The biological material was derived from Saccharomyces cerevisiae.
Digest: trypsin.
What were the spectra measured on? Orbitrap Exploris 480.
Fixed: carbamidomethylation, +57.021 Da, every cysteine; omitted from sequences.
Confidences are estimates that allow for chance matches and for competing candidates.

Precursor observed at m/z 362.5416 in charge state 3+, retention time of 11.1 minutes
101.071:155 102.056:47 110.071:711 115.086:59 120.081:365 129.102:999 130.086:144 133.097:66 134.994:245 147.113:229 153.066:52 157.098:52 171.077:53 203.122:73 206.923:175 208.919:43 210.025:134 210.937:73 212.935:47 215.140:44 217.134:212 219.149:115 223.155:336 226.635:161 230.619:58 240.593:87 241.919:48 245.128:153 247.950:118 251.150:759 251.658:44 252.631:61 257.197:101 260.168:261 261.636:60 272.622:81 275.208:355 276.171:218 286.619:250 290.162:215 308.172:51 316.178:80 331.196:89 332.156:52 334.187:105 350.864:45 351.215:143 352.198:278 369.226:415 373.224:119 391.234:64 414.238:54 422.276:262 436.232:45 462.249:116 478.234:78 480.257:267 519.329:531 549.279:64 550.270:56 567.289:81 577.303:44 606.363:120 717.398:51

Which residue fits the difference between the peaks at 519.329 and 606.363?
The separation is 87.034, consistent with serine (S) at residue mass 87.032.

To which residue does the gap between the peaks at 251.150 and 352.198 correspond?
Measured gap 101.048 versus residue mass 101.048: a match to threonine (T).

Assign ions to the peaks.
  147.113 y1 +K
  275.208 y2 +K
  422.276 y3 +F
  519.329 y4 +P
  260.168 y4^2+
  606.363 y5 +S
  251.150 b2 +HL
  352.198 b3 +T
  480.257 b4 +Q
  567.289 b5 +S
  129.102 y1-H2O
  130.086 y1-NH3
  257.197 y2-H2O
  251.658 y4-NH3^2+
  717.398 y6-NH3
  334.187 b3-H2O
  462.249 b4-H2O
  549.279 b5-H2O
  223.155 a2
  215.140 internal LT
  217.134 internal PF-CO
  245.128 internal PF
  276.171 internal FK
  373.224 internal PFK
  101.071 imm. Q
  110.071 imm. H
  120.081 imm. F

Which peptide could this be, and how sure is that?
HLTQSPFKK (confidence 0.99)

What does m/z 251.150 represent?
The ion observed at m/z 251.150 is b2. It represents the first 2 residues (HL), charge 1+.

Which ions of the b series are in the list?
b2, b3, b4 and b5.